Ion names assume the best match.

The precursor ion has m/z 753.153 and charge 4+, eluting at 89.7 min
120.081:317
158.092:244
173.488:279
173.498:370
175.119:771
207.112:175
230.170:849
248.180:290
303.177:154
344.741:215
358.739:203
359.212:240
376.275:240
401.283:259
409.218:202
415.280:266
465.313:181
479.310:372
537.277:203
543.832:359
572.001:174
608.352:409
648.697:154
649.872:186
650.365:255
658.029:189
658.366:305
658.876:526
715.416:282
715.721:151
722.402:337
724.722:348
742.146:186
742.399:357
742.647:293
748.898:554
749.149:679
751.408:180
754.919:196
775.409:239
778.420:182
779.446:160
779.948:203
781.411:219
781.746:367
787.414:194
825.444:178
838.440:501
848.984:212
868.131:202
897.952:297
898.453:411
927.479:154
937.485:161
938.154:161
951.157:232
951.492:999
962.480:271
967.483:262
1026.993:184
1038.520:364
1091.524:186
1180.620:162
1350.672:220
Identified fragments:
m/z 175.119: y1 +R
m/z 409.218: y3 +SF
m/z 537.277: y4 +Q
m/z 650.365: y5 +L
m/z 751.408: y6 +T
m/z 838.440: y7 +S
m/z 967.483: y8 +E
m/z 1038.520: y9 +A
m/z 897.952: y15 2+
m/z 962.480: y16 2+ +E
m/z 1026.993: y17 2+ +E
m/z 359.212: b1 +(+229.16)-E
m/z 358.739: b2 2+ +K(+229.16)
m/z 415.280: b3 2+ +L
m/z 479.310: b4 2+ +Q
m/z 543.832: b5 2+ +E
m/z 608.352: b6 2+ +E
m/z 658.876: b7 2+ +T
m/z 715.416: b8 2+ +L
m/z 779.446: b9 2+ +Q
m/z 572.001: b10 3+ +R
m/z 658.029: b12 3+ +EE
m/z 724.722: b14 3+ +AE
m/z 1180.620: b16 2+ +ST
m/z 787.414: b16 3+
m/z 158.092: y1-NH3
m/z 649.872: b7-H2O 2+
m/z 848.984: b10-NH3 2+
m/z 748.898: p-NH3 4+
m/z 120.081: imm F
m/z 230.170: tag ion
m/z 658.366: b12 3+ M+1
m/z 749.149: p-NH3 4+ M+1
m/z 779.948: b9 2+ M+1
m/z 898.453: y15 2+ M+1
Interpretation: (+229.16)-EK(+229.16)LQEETLQREEAESTLQSFR
Probability: 99%
Competing matches: none
PTMs: a TMT 6/10/11-plex tag on the N-terminus and a TMT 6/10/11-plex tag on K2
Elemental formula: C123[13C]8H215N33[15N]2O45
Theoretical neutral mass: 3008.5820 Da
Bonds covered: 18 of 20
Neutral mass: 3008.583 Da

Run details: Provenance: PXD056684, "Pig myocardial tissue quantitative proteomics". The sample derives from Sus scrofa domesticus. Sample conditions: strain: Large White; material: myocardial tissue. Cleavage enzyme: trypsin. Mass spectrometer Orbitrap Fusion, fragmentation HCD.